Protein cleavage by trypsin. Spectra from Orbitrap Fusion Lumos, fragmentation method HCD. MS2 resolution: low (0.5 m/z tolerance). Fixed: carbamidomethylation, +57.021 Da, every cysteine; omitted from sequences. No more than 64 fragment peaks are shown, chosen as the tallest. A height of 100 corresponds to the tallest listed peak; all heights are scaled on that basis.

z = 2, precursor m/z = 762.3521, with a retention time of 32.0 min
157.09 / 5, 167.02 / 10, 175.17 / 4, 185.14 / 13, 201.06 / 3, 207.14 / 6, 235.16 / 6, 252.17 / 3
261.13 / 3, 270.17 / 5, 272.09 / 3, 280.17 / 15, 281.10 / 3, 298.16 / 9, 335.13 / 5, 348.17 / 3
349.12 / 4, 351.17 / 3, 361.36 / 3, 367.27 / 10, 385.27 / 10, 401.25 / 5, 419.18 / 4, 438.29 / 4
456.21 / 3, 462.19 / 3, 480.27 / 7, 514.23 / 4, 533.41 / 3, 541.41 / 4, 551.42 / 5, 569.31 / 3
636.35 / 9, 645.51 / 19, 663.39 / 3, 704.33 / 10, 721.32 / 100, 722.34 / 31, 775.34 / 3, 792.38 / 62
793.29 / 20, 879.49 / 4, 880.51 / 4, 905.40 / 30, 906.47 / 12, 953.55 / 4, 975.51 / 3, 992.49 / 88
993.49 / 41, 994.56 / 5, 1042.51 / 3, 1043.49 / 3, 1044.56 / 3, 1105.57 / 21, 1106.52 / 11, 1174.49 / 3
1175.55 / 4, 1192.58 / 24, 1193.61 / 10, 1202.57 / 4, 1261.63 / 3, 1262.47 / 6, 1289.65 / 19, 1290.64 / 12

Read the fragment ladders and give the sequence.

Converting the precursor at m/z 762.3521 (2+) to neutral mass gives 1522.690 Da.

y ladder, starting at 19.018 for water plus a proton, read from the C-terminus:
y1 175.17: +156.15 = R
y2 335.13: +159.96 = C(+57.02)
y? 721.32: +386.19 = residues left unassigned
y? 792.38: +71.06 = A
y? 905.40: +113.02 = L/I
y? 992.49: +87.09 = S
y? 1105.57: +113.08 = L/I
y? 1192.58: +87.01 = S
y? 1289.65: +97.07 = P
From the final y ion to the whole peptide (MH+): 234.05 = a gap, perhaps A + Y, or F + S, or H + P, or M(+15.99) + S

Reading the b ions from the N-terminus, with a proton (1.007) as the start:
b2 235.16: +234.15 = a gap, perhaps A + Y, or F + S, or H + P, or M(+15.99) + S
b4 419.18: +184.02 = a gap, perhaps A + L/I, or P + S

These steps get as far as [234.15]PSLSLA[386.19]CR, leaving the gaps open. I and L are not distinguished.

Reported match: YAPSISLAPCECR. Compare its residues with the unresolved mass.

234.15 = YA (calculated 234.100)
386.19 = PC[Carbamidomethyl]E (calculated 386.126)
Total: 1522.691 Da calculated, 1522.690 Da from the precursor.

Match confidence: near certain
Ions assigned:
  721.32 y5
  992.49 y8
  792.38 y6
  993.49 y8 iso1
  722.34 y5 iso1
  905.40 y7
  1192.58 y10
  1105.57 y9
  793.29 y6 iso1
  1289.65 y11
  645.51 y11++
  1290.64 y11 iso1
  906.47 y7 iso1
  1106.52 y9 iso1
  704.33 y5-NH3
  1193.61 y10 iso1
  636.35 y11-H2O++
  235.16 b2
  207.14 a2
  401.25 b4-H2O
  335.13 y2
  157.09 y1-H2O
  514.23 b5-H2O
  1175.55 y10-NH3
  419.18 b4
  175.17 y1
  1042.51 b10-H2O
  1174.49 y10-H2O
  775.34 y6-NH3
  975.51 y8-NH3
  1043.49 b10-H2O iso1